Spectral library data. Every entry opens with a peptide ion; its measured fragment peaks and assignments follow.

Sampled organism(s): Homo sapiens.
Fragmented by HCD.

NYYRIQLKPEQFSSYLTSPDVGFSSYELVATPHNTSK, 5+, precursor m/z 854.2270
```text
101.0715 3 (Imm-Q)
102.0555 6 (Imm-E)
119.0495 5
120.0811 34 (Imm-F)
129.1025 12 (y1-H2O+)
136.0758 100 (Imm-Y)
147.1129 4 (y1+)
157.0974 4 (internal VG)
161.0922 3
171.0766 15
177.1024 5 (internal GF-CO)
185.0923 12 (internal SP)
187.1079 4
197.1287 6 (internal LT-H2O)
199.1079 6 (internal TP)
205.0974 6 (internal GF)
213.0872 52 (internal PD)
215.1391 5 (internal LT)
223.1079 10 (internal SY-CO)
227.1028 14 (internal PE)
234.1450 5 (y2+)
235.1079 3 (internal FS)
235.1192 11 (internal PH)
244.1292 6
250.1188 20 (a2+)
251.1028 7 (internal SY)
278.1136 8 (b2+)
284.1606 10
293.1133 8 (internal YE)
300.1191 14 (internal SPD)
312.1555 15 (internal PDV)
320.1243 6
335.1926 5 (y3+)
342.1776 6 (y6++)
349.1623 5 (internal PHN)
355.1614 32 (internal PEQ)
360.1919 4
369.1772 8 (internal PDVG)
371.1931 4
380.1454 4 (internal SYE)
399.1879 4 (internal SPDV)
441.1770 4 (b3+)
449.2359 19 (y4+)
450.2094 5 (internal TPHN)
467.1753 4 (internal SSYE)
474.2352 4
488.2508 9
502.2306 10 (internal PEQF)
516.2457 8 (internal PDVGF)
537.2422 4 (internal PHNTS)
580.2589 4 (b4-NH3+)
585.2678 4
586.2963 17 (y5+)
589.2628 6 (internal PEQFS)
597.2789 16 (b4+)
603.2784 5 (internal PDVGFS)
665.3385 11 (y6-H2O+)
666.3245 6 (y6-NH3+)
672.3010 4
683.3480 92 (y6+)
690.3097 4
710.3647 10 (b5+)
717.3824 4 (b11++)
766.3942 4
767.3881 4 (y14++)
784.3981 28 (y7+)
804.3916 4
805.3979 4
810.4282 4 (a6+)
837.4222 10 (y8-H2O+)
838.4218 29 (b6+)
851.4258 4
859.9357 4
860.4346 6
868.9424 14 (b14-H2O++)
869.4410 16 (b14-H2O++ isotope)
877.9481 11 (b14++)
919.4658 3
923.5125 16 (a7+)
936.4912 5 (y9-H2O+)
945.4830 6
950.4717 4 (b15-H2O++)
950.9752 6 (b15-NH3++)
951.5067 44 (b7+)
954.5032 29 (y9+)
959.4805 10 (b15++)
967.4535 6
968.5319 13
982.4152 11
1016.0177 6 (b16++)
1025.0022 10 (y19++)
1057.5406 6 (b17-H2O++)
1067.5894 14 (y10+)
1079.6022 28 (b8+)
1095.5012 7
1148.6240 3
1196.6307 8 (y11+)
1359.6936 3 (y12+)
1446.7275 3 (y13+)
1533.7596 5 (y14+)
```
Match confidence: 99%

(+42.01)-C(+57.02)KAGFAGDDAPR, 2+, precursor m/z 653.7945
```text
143.1174 6
155.0809 2
156.0762 4
158.0918 5 (y1-NH3+)
160.0533 1
166.0522 1
171.0757 1
171.1128 1
173.1280 2
175.1186 18 (y1+)
178.0639 18
183.0544 2
196.1446 1
212.1382 5
214.1543 2
217.0816 2
223.1071 2
227.1122 1
228.1332 1
240.1339 13
242.1483 2
245.1227 5
253.1296 1
255.1439 6 (y2-NH3+)
262.1502 31
270.1433 2
272.1711 7 (y2+)
276.1320 1 (internal AGF)
277.0832 4
282.1422 1
283.1736 5
286.6306 4
290.1464 1
295.1752 1
314.1161 8 (b2-NH3+)
327.1635 2
331.1429 38 (b2+)
339.1670 1
342.1786 1
343.2081 25 (y3+)
345.2209 2
374.1753 1
384.1664 1 (b3-H2O+)
385.1527 2 (b3-NH3+)
390.2059 4
393.1262 2
402.1800 33 (b3+)
442.1747 4 (b4-NH3+)
458.2349 15 (y4+)
459.1898 3
478.2236 1
494.7378 4
545.7529 1
551.2516 1
561.2564 2
567.2725 1
572.2529 6
573.2589 6 (y5+)
573.7777 2
578.2744 4
586.3077 1
597.2606 2
600.2667 10
606.2557 4
607.2858 1
612.2538 2
624.2608 59
630.2825 23 (y6+)
632.8196 1
636.2570 7
644.7902 14 (precursor-H2O++)
645.7839 7
663.9257 1
676.3098 2
677.3030 2 (b6+)
701.3193 32 (y7+)
709.3320 2
729.3326 2
783.3834 1
831.3646 1 (y8-NH3+)
848.3868 15 (y8+)
851.3647 1
887.3768 1
893.9033 4
905.4079 68 (y9+)
920.4373 2
976.4451 100 (y10+)
991.4235 2
```
Match confidence: 98%